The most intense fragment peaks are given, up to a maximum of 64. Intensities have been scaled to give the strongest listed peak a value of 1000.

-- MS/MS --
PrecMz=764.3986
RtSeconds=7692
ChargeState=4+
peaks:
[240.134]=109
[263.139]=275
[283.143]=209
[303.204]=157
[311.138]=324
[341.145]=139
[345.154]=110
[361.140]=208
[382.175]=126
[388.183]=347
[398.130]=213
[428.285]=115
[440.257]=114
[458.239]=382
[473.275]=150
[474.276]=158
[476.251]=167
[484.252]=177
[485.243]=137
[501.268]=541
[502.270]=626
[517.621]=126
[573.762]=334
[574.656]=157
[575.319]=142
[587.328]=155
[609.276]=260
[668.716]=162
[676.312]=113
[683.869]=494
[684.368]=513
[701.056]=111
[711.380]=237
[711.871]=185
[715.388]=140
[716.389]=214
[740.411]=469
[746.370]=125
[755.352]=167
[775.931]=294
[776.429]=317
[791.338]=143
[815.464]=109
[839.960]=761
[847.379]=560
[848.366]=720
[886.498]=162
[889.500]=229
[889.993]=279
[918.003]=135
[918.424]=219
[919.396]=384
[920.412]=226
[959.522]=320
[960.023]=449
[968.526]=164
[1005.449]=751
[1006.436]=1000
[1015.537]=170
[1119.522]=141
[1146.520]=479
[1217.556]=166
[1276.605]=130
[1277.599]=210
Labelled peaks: [(303.204, "y3"), (676.312, "y6"), (791.338, "y7"), (848.366, "y8"), (919.396, "y9"), (1006.436, "y10"), (1119.522, "y11"), (1277.599, "y13"), (683.869, "b13++"), (740.411, "b14++"), (775.931, "b15++"), (517.621, "b15+++"), (839.960, "b16++"), (889.500, "b17++"), (918.003, "b18++"), (968.526, "b19++"), (959.522, "b19-H2O++"), (960.023, "b19-NH3++"), (684.368, "b13++ 13C"), (776.429, "b15++ 13C"), (889.993, "b17++ 13C")]
Best candidate: IKEQAKPIADSNAIAQVGTISAGN(deam)DEEVGK - 65%; alternatively IKEQAKPIADSNAIAQVGTISAGNDEEVGK with an M+1 precursor - 25%
Neutral mass: 3053.565 Da

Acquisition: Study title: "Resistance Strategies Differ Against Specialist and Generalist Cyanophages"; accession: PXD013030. Conditions of this sample: organism: Synechococcus; treatment: cyanophage infection. enzyme=trypsin. Setup: Q Exactive, HCD.